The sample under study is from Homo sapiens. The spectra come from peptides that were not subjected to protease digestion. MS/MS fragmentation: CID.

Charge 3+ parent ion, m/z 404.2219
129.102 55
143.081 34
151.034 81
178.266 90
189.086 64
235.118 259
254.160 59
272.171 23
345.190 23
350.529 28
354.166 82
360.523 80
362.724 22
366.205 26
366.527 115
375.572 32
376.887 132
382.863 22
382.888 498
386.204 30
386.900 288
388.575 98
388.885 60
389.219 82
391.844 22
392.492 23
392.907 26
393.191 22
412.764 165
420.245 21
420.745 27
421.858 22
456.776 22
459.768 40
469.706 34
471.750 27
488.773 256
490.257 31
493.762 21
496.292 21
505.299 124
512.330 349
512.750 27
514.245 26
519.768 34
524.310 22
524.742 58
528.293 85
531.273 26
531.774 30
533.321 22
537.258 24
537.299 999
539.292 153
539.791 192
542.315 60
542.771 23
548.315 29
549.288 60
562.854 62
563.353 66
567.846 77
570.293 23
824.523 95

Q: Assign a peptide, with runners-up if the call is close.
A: HPHKYRM[Oxidation]LI
P(correct): 98%
Other possibilities: none in contention

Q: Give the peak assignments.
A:
235.118	b2
354.166	b3-H2O
382.888	precursor-CH4SO+++
420.245	y6++
456.776	y7-CH4SO++
488.773	y7++
505.299	y8-CH4SO++
531.273	b8-H2O++
531.774	b8-H2O++ isotope
537.299	y8++

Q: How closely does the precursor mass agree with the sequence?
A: Calc. m/z 404.2220, error -0.2 ppm.

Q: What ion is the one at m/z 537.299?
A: The ion observed at m/z 537.299 is y8++. It represents the last 8 residues (PHKYRMLI), charge 2+.

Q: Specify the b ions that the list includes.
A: b2.